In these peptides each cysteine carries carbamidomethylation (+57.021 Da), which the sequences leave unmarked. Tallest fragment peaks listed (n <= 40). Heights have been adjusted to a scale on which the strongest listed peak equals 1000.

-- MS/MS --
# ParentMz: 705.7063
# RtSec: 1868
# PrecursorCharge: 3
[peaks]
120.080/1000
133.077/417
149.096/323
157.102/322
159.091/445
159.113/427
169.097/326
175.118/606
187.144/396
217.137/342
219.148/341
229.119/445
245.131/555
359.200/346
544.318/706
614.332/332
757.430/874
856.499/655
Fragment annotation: 757.43 is y7, 544.32 is y5, 856.50 is y8, 175.12 is y1, 245.13 is b2, 229.12 is int(ID), 217.14 is a2, 614.33 is b5
Proposed sequence: LMLQQMIDASQVNVNGVVR
Match confidence: toss-up, 60%
Lower-ranked matches: IMLQQMIDASQVNVNGVVR - long shot, 25%
The I/L forms fit the peaks equally well.

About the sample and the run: Conditions of this sample: material: biological traces on historical clothing; extract: SDS-PAGE single band, trypsin digest. Proteins were proteolysed with trypsin. Spectra from Orbitrap Astral.